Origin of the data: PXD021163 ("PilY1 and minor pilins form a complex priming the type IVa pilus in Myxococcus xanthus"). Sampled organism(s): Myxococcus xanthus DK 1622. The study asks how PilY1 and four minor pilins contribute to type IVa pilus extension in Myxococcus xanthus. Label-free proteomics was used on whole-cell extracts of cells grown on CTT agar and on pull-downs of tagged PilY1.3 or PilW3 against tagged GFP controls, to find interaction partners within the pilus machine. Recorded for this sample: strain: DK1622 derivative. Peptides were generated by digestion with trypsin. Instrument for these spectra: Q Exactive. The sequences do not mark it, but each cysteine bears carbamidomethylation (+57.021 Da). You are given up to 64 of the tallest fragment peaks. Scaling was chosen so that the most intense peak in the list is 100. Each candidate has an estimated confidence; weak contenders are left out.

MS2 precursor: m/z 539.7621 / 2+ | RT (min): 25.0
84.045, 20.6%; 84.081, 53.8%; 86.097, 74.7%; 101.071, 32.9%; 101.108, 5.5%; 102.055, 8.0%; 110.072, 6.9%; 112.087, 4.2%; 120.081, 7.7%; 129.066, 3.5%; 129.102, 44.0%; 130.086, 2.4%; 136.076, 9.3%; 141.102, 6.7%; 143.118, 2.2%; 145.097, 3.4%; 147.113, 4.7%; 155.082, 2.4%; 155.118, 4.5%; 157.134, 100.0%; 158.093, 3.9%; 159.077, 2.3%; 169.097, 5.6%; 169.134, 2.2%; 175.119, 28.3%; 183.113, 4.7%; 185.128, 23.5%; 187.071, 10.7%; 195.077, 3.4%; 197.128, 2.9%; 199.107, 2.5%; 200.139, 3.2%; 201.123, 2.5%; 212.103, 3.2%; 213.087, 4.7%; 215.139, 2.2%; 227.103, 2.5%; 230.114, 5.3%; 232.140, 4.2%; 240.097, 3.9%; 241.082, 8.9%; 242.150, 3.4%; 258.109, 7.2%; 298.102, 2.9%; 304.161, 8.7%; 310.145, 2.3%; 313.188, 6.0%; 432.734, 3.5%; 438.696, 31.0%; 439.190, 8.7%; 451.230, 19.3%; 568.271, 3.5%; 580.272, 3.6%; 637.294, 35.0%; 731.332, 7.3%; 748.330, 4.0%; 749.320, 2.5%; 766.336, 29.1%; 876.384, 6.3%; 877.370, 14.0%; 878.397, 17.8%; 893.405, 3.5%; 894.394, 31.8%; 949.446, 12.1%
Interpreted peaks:
157.134: a2
86.097: L/I immonium
637.294: y5
101.071: Q immonium
894.394: y7
438.696: y7-H2O++
766.336: y6
175.119: y1
185.128: b2
84.045: E-H2O immonium
451.230: y3
877.370: y7-NH3
187.071: internal EG
304.161: y2
439.190: y7-NH3++
102.055: E immonium
120.081: F immonium
258.109: internal QE
876.384: y7-H2O
313.188: b3
230.114: internal QE-CO
112.087: R-NH3 immonium
748.330: y6-H2O
158.093: y1-NH3
240.097: internal QE-H2O
580.272: y4
242.150: internal IQ
310.145: y5-H2O++
159.077: internal EG-CO
Proposed peptide: AIQEGEFER [tentative, 50%] or ALQEGEFER [tentative, 50%]
Mass alone cannot separate the I and L versions.
Observed mass: 1077.510 Da